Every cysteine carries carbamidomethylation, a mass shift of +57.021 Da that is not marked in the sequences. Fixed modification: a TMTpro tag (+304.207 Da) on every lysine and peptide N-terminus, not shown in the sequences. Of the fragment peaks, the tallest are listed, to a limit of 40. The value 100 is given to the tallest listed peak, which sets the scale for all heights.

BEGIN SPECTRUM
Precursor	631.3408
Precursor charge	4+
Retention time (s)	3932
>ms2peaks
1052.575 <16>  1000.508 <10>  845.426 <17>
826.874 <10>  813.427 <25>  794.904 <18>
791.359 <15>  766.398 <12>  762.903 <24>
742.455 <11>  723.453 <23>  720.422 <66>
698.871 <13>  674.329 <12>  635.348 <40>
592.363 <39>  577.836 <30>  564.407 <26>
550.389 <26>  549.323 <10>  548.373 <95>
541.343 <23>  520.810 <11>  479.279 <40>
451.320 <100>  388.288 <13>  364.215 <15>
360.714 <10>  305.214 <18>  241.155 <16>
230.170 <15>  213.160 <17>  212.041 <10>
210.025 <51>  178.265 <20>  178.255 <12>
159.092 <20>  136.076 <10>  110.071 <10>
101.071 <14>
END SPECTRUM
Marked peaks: 451.32 is y1 +K, 564.41 is y2 +L, 674.33 is y8^2+, 766.40 is y10^2+ +AL, 794.90 is y11^2+ +G, 845.43 is y12^2+ +T, 479.28 is b2 +SS, 592.36 is b3 +I, 720.42 is b4 +Q, 762.90 is y11-64^2+, 813.43 is y12-64^2+, 101.07 is Imm-Q, 305.21 is intact tag
Proposed peptide: SSIQITGALEDQM(ox)NQLK + a sodium ion in place of a proton (+21.982 Da) (site open), probability 90%
Taxon: Mus musculus | Observed mass: 2521.334 Da

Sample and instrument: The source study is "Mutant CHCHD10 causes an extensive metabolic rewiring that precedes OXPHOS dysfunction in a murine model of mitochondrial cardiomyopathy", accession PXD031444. In terms of species, the sample is from Mus musculus. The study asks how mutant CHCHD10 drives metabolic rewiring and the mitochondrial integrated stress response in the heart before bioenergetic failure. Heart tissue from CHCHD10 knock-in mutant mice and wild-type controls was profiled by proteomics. Recorded for this sample: material: heart. Proteins were proteolysed with trypsin. Mass spectrometer Orbitrap Fusion Lumos, fragmentation HCD.